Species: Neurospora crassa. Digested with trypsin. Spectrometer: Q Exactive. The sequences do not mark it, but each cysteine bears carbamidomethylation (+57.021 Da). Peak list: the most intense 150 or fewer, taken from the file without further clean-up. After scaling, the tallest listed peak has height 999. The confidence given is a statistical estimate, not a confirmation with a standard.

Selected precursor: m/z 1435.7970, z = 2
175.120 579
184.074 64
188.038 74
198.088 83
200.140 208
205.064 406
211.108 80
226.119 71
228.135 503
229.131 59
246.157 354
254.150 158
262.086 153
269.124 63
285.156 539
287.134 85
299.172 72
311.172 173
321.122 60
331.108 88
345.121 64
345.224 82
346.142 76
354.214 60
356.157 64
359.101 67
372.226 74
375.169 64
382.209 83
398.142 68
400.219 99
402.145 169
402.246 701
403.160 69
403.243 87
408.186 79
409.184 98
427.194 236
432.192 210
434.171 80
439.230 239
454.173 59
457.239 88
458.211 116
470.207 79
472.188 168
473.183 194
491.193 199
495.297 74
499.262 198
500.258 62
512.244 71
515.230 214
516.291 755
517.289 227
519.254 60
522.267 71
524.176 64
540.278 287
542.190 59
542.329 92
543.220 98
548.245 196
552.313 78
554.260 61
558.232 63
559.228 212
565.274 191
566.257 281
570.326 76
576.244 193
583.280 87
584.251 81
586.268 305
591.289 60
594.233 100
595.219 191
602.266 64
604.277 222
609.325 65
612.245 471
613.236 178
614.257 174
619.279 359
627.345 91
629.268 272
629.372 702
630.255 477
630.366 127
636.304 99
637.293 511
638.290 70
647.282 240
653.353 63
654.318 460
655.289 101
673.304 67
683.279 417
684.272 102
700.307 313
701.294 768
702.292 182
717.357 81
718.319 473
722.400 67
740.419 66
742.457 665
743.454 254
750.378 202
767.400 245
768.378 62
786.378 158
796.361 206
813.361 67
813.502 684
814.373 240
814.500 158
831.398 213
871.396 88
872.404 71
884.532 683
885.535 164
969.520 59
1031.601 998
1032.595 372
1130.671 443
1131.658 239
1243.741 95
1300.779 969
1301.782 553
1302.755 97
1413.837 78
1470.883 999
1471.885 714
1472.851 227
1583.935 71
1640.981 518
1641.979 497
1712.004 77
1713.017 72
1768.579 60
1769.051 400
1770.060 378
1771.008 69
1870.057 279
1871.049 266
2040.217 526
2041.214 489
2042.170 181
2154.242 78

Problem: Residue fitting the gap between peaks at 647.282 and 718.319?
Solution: Peak-to-peak difference 71.037; matches alanine (A), residue mass 71.037.

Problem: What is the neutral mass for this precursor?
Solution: 2869.579 Da, obtained as 2 × (m/z − 1.00728).

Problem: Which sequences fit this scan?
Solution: NLGM[+15.9949]GSAAIGLTGAGIGIGLVFAALLNGVAR [very high, 99%]

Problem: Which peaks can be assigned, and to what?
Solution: 175.12 is y1, 200.14 is a2, 205.06 is int GM[+15.9949], 211.11 is b2-NH3, 228.14 is b2, 229.13 is y2-NH3, 246.16 is y2, 262.09 is int GM[+15.9949]G, 285.16 is b3, 287.13 is int GSAA, 299.17 is int GAGI, 345.22 is y3, 375.17 is int LGM[+15.9949]G, 402.25 is y4, 432.19 is b4, 472.19 is b5-NH3, 499.26 is y5-NH3, 512.24 is b6-CH4SO, 516.29 is y5, 558.23 is b6-H2O, 576.24 is b6, 583.28 is b7-CH4SO, 629.27 is b7-H2O, 629.37 is y6, 630.26 is b7-NH3, 647.28 is b7, 654.32 is b8-CH4SO, 700.31 is b8-H2O, 701.29 is b8-NH3, 702.29 is b8-NH3 13C, 718.32 is b8, 742.46 is y7, 743.45 is y7 13C, 767.40 is b9-CH4SO, 813.50 is y8, 814.37 is b9-NH3, 814.50 is y8 13C, 831.40 is b9, 871.40 is b10-NH3, 872.40 is b10-NH3 13C, 884.53 is y9, 885.54 is y9 13C, 1031.60 is y10, 1130.67 is y11, 1243.74 is y12, 1300.78 is y13, 1301.78 is y13 13C, 1470.88 is y15, 1471.89 is y15 13C, 1640.98 is y17, 1641.98 is y17 13C, 1712.00 is y18, 1713.02 is y18 13C, 1769.05 is y19, 1770.06 is y19 13C, 2040.22 is y22, 2041.21 is y22 13C

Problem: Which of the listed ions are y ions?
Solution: y1, y2, y3, y4, y5, y6, y7, y8, y9, y10, y11, y12, y13, y15, y17, y18, y19 and y22.

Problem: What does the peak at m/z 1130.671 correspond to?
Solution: m/z 1130.671 = y11; the last 11 residues (VFAALLNGVAR), charge 1+.